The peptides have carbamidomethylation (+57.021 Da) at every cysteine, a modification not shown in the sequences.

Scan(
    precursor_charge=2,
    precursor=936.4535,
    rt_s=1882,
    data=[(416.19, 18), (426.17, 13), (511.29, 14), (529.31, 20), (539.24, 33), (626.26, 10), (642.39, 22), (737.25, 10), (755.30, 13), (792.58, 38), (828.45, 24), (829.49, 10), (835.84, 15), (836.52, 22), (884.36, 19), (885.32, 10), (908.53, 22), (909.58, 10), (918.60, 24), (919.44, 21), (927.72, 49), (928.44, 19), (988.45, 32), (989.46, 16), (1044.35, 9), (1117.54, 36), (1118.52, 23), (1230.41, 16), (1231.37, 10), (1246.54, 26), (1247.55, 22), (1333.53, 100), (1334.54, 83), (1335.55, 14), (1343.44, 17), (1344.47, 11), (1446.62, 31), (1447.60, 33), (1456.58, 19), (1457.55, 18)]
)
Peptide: SNSHLSEECGELLLQR
Posterior probability: 0.99
Theoretical neutral mass: 1870.8843 Da
Error: +4.3 ppm
Bonds covered: 11 of 15
Precursor neutral mass: 1870.892 Da
Labelled peaks: 416.19 -> y3 | 426.17 -> b4 | 511.29 -> y4-H2O or a5 | 529.31 -> y4 | 539.24 -> b5 | 626.26 -> b6 | 642.39 -> y5 | 737.25 -> b7-H2O | 755.30 -> b7 | 792.58 -> y13++ | 828.45 -> y7 | 829.49 -> y7 13C | 835.84 -> y14++ | 884.36 -> b8 | 885.32 -> b8 13C | 927.72 -> parent-H2O++ | 988.45 -> y8 | 989.46 -> y8 13C | 1044.35 -> b9 | 1117.54 -> y9 | 1118.52 -> y9 13C | 1230.41 -> b11 | 1231.37 -> b11 13C | 1246.54 -> y10 | 1247.55 -> y10 13C | 1333.53 -> y11 | 1334.54 -> y11 13C | 1343.44 -> b12 | 1344.47 -> b12 13C | 1446.62 -> y12 | 1447.60 -> y12 13C | 1456.58 -> b13 | 1457.55 -> b13 13C

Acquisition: MS/MS on Orbitrap Fusion ETD, fragmentation by CID. Fragment masses are of low resolution, good to about 0.5 m/z. No biological sample was used; the peptides were synthesised.